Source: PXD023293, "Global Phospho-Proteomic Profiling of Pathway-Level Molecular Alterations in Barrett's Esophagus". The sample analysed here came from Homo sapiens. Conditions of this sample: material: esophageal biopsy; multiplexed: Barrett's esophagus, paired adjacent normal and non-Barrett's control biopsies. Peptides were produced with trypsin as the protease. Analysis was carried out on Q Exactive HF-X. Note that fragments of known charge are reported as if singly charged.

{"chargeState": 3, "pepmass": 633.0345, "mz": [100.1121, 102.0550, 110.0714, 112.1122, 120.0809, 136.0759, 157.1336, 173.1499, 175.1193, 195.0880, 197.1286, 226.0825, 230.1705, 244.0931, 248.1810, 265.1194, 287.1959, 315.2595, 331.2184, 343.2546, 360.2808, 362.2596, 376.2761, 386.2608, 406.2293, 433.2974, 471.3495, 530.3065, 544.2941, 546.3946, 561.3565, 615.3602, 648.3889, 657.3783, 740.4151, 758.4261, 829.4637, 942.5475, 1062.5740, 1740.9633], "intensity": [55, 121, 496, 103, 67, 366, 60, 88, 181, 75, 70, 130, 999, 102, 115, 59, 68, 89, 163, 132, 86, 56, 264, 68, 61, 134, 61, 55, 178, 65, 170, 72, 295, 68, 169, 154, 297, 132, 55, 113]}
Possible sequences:
#1 [TMT6plex]-EGQITAILGHSGAGK[TMT6plex] (prob. 0.90)
#2 [TMT6plex]-EGQITALLGHSGAGK[TMT6plex] (prob. 0.05)
Molecular formula: C77[13C]8H143N21[15N]2O25; Calculated mass: 1896.0835 Da; Precursor error: -0.9 ppm; Explained intensity: 61%; Bond coverage: 9 of 14; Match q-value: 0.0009; Observed mass: 1896.082 Da; Termini: one end was not made by the enzyme
Marked peaks (top candidate): Imm-E 102.06, Imm-H 110.07, internal GH 195.09, whole tag 230.17, a1 331.22, y1 376.28, y2 433.30, b3 544.29, y4 561.36, y5 648.39, b4 657.38, b5-H2O 740.42, b5 758.43, b6 829.46, b7 942.55